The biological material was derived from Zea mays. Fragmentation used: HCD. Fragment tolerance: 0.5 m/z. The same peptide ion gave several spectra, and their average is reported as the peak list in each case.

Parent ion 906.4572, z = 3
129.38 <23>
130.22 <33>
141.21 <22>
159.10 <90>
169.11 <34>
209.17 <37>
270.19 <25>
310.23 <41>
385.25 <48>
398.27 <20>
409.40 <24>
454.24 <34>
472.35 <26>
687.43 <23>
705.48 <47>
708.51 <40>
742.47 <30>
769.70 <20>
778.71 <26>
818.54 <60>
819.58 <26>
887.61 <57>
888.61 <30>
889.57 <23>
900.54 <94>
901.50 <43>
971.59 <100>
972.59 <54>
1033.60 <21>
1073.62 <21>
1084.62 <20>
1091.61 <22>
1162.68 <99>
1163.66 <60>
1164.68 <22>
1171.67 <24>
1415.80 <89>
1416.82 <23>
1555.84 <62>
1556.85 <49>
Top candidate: AHPVGATAISWAPATDSIAGTGEFVYK, probable
PTMs: none | Formula: C124H185N31O38 | Cleavages seen: 12 of 26
Peak identities:
y9	971.59
b12	1162.68
y8	900.54
imm. W	159.10
y15	1555.84
b9	818.54
b12 iso1	1163.66
b10-H2O	887.61
y9 iso1	972.59
y15 iso1	1556.85
b8	705.48
y8 iso1	901.50
y2	310.23
b2	209.17
b10-H2O iso1	888.61
y6	742.47
y15^2	778.71
b9 iso1	819.58
y11	1171.67
y3	409.40
b8-H2O	687.43
b11	1091.61
y20-H2O^2	1033.60
b11-H2O	1073.62
y10	1084.62
y15-H2O^2	769.70